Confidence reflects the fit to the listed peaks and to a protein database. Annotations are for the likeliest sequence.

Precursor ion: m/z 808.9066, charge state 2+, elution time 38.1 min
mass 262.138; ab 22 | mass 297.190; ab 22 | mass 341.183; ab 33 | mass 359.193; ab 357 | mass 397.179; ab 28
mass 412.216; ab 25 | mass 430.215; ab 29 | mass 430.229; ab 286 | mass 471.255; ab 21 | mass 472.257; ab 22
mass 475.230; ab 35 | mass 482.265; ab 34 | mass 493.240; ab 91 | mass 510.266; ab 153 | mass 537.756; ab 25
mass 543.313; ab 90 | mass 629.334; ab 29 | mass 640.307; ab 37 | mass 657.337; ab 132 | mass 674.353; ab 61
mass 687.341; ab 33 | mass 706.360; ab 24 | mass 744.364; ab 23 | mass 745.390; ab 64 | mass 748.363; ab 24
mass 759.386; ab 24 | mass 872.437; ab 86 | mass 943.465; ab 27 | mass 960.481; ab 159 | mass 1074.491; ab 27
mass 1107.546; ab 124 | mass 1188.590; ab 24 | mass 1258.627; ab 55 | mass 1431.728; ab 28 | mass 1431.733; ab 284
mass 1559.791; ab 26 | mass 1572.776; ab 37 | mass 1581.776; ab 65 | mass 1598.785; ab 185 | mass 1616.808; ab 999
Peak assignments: y2 262.14, y3-H2O 341.18, y3 359.19, b5 397.18, y4-H2O 412.22, y4 430.23, b6-NH3 493.24, b6 510.27, y5 543.31, b7-NH3 640.31, b7 657.34, y6 674.35, b8 744.36, y7 745.39, b9 872.44, b10 943.47, y9 960.48, b11 1074.49, y10 1107.55, b13 1258.63, y14 1431.73, y15 1559.79, precursor 1616.81
Peptide: GQAT[Dehydrated]GLFSQAMIAPDK (fairly high)
Modified residues: dehydration on T4
Error: -2.6 ppm
Intensity explained: 76%
Cleavages seen: 12 of 15
From protein: 4-hydroxyphenylpyruvate dioxygenase (CCNA_02616, A0A0H3CB33)
Residues: 197-212
Measured neutral mass: 1615.799 Da
Order not shown by the fragments: A3-G5, D15-K16

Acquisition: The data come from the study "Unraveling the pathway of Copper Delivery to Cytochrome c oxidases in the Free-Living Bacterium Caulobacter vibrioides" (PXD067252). The sample comes from Caulobacter vibrioides NA1000. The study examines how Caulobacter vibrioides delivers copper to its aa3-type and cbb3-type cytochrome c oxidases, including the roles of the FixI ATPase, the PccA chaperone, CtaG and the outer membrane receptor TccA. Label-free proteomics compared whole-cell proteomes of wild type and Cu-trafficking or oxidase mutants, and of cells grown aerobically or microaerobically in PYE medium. Sample details: strain: NA1000; material: whole cells. The protein sample was treated with trypsin for digestion. MS instrument: timsTOF Pro.